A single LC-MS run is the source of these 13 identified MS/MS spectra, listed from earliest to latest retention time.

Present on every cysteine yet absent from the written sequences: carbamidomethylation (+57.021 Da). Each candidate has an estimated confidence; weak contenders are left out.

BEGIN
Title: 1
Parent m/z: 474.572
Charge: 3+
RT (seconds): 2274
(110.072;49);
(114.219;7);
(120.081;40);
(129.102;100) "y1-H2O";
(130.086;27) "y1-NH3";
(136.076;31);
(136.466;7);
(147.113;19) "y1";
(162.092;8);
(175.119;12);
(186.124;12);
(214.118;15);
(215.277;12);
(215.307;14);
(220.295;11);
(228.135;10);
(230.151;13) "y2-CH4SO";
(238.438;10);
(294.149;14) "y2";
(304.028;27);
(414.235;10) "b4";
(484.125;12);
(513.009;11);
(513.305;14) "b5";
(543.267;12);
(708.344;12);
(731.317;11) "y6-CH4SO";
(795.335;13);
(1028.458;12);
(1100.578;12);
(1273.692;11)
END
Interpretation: AKVDVINEEEM(ox)K via the M+1 peak
Reliability: 90%
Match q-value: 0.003

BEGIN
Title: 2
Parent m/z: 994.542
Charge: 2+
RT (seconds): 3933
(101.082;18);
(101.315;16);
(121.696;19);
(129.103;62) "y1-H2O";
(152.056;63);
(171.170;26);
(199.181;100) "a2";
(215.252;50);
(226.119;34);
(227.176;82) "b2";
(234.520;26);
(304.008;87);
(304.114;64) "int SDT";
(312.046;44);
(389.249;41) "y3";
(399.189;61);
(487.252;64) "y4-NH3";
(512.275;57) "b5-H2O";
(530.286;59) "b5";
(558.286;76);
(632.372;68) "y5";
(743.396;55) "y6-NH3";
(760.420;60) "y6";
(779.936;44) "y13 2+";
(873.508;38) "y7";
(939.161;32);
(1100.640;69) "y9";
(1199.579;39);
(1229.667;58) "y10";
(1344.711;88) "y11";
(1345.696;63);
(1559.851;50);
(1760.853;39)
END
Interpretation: ILSDTIDENLIQKDNKK via the M+1 peak
Reliability: 99%
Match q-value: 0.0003

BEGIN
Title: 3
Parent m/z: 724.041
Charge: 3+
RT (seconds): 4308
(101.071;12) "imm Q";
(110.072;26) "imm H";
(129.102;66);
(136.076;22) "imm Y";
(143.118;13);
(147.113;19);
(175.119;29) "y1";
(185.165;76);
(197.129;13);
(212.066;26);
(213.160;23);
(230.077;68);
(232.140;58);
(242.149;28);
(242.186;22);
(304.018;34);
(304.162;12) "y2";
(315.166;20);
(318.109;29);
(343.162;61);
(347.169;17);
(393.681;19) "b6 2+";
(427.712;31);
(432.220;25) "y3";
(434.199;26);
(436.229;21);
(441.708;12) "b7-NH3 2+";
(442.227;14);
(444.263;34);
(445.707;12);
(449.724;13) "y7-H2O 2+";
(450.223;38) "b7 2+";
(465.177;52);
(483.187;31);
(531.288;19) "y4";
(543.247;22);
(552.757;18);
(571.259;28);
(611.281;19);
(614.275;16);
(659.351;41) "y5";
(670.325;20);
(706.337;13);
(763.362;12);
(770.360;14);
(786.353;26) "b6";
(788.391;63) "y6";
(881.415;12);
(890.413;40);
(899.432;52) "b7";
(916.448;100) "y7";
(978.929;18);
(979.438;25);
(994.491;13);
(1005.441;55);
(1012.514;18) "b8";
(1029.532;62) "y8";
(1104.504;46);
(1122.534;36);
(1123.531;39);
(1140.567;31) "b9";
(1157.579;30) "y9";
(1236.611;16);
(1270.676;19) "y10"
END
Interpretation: HKNYNEILQIQEQVQER via the M+1 peak
Reliability: 99%
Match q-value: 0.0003

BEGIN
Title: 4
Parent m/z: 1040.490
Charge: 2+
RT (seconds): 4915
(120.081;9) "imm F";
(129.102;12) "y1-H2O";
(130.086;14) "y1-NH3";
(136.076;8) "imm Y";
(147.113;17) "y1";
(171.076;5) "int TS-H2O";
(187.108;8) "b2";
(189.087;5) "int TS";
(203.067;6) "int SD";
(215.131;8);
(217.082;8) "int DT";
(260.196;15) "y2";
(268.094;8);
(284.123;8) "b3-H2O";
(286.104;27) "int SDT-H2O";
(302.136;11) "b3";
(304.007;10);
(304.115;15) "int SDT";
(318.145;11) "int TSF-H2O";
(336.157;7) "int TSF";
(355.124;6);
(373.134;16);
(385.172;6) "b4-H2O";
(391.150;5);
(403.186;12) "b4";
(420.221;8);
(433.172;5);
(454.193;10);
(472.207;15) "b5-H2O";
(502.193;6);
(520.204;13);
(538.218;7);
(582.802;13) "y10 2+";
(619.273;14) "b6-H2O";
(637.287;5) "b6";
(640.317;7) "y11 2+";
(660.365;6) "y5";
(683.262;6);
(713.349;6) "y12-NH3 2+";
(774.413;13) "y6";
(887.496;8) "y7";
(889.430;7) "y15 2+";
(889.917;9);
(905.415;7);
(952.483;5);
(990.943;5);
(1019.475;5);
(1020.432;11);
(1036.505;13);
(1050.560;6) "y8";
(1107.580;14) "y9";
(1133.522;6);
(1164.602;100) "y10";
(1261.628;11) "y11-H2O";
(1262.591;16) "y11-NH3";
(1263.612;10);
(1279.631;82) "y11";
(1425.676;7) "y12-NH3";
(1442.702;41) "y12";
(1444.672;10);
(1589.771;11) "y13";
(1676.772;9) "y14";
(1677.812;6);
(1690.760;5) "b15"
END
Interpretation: VSDTSFYN(deam)GGYLNRDEIK via the M+1 peak
Reliability: 90%

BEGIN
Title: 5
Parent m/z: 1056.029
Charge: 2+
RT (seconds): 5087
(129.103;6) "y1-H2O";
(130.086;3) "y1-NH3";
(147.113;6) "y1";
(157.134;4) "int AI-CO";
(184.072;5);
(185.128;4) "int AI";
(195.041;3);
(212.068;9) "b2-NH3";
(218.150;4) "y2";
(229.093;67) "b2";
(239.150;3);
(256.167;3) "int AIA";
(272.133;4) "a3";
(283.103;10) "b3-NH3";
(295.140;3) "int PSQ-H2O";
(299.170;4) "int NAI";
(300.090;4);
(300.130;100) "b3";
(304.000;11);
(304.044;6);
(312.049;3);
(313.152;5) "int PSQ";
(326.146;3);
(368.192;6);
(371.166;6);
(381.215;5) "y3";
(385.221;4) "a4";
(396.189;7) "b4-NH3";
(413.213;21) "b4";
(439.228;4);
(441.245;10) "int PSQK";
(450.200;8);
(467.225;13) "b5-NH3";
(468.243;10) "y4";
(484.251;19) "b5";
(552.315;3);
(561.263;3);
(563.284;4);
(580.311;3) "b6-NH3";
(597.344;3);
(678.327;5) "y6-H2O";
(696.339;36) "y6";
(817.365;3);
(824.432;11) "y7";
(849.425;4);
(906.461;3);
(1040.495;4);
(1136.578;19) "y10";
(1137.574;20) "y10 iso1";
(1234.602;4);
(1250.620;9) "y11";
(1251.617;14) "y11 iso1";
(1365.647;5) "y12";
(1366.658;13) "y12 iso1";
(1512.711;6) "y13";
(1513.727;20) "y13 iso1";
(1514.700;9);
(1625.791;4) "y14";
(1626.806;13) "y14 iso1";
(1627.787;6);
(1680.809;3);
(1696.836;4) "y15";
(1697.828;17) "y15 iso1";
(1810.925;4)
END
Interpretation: NNAIALFDNPSQKPMSYAK via the M+2 peak
Reliability: 99%
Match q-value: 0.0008

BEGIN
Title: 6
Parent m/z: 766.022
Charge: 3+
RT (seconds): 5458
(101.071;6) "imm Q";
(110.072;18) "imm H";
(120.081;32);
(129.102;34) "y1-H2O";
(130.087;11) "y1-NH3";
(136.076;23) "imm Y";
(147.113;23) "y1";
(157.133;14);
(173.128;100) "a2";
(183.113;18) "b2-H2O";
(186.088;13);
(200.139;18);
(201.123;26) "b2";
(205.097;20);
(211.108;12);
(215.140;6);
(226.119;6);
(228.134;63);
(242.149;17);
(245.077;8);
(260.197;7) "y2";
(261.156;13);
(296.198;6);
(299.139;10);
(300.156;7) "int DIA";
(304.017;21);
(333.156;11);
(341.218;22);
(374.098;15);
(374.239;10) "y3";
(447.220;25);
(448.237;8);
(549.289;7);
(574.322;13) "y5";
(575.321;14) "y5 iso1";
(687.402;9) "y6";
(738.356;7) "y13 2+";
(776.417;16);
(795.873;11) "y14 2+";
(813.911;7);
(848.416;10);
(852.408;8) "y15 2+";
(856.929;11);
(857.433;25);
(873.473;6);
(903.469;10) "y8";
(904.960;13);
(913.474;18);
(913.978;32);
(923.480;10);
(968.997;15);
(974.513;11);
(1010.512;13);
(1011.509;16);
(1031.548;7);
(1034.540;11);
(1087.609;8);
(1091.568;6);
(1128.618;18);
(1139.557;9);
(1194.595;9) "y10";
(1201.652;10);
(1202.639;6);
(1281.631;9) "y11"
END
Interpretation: SIEDM(ox)LN(deam)GHSYQTDIAENLK via the M+1 peak
Reliability: 90%

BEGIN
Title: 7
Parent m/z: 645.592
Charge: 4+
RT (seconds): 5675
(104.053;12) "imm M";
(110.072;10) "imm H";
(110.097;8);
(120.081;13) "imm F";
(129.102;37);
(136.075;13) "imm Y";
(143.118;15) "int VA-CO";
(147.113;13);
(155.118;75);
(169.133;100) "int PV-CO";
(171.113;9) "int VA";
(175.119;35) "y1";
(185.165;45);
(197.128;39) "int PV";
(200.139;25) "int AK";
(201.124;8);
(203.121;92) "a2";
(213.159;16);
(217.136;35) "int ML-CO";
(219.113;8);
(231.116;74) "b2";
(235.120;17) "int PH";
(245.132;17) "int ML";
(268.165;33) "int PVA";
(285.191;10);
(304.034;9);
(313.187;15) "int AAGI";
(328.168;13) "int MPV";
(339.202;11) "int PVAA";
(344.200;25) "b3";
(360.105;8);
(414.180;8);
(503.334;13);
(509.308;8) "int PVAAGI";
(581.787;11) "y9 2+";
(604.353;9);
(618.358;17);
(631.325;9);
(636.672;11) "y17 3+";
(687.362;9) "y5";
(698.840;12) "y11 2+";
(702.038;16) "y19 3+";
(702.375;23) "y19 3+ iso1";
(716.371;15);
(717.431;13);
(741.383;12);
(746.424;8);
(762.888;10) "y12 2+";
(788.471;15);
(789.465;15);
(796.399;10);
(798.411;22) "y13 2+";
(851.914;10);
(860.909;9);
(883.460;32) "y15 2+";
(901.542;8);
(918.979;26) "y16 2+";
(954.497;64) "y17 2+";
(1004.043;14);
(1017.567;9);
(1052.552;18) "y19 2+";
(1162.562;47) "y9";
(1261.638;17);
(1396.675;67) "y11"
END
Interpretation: VMLMPVAAGIAKPHPNTYFLHDR via the M+1 peak
Reliability: 99%
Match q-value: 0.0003

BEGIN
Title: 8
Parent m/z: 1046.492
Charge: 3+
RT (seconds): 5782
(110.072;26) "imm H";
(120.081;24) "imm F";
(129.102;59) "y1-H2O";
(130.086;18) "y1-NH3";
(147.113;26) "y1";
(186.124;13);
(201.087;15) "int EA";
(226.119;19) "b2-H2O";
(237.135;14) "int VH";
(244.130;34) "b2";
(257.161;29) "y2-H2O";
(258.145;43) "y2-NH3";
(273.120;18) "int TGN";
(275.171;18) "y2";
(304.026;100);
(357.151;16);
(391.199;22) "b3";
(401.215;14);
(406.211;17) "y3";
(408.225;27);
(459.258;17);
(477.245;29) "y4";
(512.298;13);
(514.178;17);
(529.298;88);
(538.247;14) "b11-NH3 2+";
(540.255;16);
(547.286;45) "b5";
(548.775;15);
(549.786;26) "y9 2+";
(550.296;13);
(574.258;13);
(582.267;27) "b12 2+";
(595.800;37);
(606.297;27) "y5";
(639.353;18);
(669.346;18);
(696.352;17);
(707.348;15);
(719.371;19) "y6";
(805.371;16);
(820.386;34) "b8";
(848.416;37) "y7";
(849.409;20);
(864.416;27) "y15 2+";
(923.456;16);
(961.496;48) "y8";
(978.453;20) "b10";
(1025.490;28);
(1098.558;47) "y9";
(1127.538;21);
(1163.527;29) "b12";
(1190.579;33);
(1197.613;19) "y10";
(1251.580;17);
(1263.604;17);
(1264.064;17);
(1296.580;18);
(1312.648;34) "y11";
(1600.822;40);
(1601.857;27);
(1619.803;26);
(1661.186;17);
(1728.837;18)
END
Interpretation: KDFGVGTDTGNAM(ox)VSDNVDVHIELEAMQK via the M+1 peak
Reliability: 99%
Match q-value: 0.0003

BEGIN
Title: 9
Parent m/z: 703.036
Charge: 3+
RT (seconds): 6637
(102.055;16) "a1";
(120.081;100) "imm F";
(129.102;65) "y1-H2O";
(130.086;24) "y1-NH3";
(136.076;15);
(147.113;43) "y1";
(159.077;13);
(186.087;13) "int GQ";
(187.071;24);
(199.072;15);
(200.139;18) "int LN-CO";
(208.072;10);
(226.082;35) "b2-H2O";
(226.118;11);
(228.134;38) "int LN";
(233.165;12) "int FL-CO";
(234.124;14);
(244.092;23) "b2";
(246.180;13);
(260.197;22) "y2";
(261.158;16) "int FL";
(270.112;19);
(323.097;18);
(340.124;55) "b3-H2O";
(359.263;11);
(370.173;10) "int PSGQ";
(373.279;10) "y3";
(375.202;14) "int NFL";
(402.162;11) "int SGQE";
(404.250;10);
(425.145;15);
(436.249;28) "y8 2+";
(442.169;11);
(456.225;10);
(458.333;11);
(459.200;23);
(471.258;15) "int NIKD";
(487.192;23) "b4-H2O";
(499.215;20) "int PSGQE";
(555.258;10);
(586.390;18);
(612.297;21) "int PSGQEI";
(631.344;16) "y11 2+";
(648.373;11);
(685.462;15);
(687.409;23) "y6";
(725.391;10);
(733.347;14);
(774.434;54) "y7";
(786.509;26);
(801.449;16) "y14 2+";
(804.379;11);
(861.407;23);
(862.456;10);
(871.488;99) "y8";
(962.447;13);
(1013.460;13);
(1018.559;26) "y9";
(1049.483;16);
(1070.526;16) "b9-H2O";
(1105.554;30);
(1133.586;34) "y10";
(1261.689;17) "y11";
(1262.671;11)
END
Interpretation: ENNFLNIKDFPSGQEILK via the M+1 peak
Reliability: 99%
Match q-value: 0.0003

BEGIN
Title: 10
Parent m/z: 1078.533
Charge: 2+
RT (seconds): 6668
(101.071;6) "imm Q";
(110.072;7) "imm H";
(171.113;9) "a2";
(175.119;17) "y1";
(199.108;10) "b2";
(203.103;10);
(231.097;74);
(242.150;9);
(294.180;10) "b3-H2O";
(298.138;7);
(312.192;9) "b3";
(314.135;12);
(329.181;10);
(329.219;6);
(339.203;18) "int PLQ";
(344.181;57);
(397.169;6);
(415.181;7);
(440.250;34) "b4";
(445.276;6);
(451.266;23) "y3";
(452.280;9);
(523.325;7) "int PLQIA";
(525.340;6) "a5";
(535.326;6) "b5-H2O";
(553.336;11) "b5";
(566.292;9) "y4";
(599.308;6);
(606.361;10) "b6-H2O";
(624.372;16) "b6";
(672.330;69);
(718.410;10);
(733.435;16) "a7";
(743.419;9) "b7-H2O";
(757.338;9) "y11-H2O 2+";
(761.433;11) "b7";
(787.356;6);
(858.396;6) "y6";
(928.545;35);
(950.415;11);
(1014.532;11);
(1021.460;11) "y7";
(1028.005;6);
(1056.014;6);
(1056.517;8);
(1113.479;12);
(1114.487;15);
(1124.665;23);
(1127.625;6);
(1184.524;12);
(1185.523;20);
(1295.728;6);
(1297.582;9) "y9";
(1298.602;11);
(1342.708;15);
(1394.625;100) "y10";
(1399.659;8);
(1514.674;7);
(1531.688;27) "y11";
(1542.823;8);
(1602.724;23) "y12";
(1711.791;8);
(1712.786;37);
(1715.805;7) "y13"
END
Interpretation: TPLQIAHPFEYYEDIYR via the M+1 peak
Reliability: 99%
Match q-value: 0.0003

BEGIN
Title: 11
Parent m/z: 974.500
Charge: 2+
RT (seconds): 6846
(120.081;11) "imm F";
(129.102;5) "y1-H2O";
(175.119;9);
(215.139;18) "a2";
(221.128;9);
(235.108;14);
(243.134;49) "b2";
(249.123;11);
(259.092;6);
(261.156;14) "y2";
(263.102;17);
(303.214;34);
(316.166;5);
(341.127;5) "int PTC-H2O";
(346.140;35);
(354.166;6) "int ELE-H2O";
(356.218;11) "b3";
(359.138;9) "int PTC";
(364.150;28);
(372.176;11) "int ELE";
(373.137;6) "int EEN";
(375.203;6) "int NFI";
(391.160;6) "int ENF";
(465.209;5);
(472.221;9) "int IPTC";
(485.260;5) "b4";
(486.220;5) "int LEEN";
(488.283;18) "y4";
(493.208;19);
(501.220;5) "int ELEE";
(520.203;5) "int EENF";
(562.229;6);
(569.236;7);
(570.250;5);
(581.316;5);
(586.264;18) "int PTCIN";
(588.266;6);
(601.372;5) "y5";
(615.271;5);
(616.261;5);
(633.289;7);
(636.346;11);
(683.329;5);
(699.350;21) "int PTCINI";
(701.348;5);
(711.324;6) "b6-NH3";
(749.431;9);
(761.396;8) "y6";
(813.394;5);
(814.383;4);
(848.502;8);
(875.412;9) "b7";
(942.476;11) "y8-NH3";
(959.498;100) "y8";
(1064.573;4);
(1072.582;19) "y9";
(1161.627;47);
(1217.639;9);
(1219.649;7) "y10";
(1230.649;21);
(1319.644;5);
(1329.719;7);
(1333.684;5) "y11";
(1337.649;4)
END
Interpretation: IELEENFIPTCININK via the M+1 peak
Reliability: 99%
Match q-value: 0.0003

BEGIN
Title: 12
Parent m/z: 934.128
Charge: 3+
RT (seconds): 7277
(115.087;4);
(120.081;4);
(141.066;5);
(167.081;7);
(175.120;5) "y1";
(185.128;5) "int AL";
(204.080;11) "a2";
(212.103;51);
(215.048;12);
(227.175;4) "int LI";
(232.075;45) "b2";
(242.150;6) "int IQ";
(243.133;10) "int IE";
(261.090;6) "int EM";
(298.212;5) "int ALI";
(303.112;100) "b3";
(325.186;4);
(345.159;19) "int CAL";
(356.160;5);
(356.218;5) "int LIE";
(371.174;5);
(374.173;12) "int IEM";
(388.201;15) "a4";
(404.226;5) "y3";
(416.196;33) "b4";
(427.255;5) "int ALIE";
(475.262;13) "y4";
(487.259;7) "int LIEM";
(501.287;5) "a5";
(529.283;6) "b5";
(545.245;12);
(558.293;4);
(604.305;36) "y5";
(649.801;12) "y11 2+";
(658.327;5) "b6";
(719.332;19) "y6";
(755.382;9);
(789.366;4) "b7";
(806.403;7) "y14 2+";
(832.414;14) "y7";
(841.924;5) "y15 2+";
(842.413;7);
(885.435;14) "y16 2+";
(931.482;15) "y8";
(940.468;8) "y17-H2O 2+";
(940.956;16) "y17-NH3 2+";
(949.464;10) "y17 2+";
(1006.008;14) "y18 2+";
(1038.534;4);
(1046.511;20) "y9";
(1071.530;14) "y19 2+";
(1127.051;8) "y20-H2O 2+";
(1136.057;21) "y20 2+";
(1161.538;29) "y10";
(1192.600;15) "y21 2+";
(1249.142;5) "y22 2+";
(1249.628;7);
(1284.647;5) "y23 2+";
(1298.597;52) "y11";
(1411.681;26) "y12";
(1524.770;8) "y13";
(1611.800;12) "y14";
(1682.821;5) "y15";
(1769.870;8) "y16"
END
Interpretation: ACALIEMIQSASLLHDDVIDEAQTR via the M+1 peak
Reliability: 99%
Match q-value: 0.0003

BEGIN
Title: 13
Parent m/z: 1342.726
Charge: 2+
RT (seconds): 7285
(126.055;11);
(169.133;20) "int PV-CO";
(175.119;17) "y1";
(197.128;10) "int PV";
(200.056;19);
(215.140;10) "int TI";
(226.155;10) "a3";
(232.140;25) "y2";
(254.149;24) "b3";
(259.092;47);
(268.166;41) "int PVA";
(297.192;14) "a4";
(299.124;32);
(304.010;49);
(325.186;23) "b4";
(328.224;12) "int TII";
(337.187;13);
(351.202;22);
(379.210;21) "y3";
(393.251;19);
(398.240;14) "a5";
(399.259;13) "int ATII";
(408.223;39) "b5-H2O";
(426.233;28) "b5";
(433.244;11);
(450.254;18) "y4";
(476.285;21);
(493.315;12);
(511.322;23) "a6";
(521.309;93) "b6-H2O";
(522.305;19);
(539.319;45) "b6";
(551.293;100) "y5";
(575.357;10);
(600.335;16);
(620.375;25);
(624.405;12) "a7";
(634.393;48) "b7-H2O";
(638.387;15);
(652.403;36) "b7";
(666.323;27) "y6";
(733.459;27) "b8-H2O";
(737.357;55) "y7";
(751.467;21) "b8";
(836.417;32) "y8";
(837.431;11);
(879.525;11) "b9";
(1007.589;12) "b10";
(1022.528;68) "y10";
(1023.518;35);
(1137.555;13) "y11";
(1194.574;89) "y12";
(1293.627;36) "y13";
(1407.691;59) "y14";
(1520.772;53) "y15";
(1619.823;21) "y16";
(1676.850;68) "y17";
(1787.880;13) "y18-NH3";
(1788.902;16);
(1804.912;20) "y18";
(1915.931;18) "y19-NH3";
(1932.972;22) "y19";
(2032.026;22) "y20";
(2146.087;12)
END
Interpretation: GPVATIIVQQGVLNVGDSVVADTAFGR via the M+1 peak
Reliability: 99%
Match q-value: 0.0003

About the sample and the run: The sample was sourced from Helicobacter cinaedi CCUG 18818 = ATCC BAA-847. Recorded for this sample: strain: ATCC BAA-847. The proteins had been digested by trypsin. Measured on Q Exactive HF.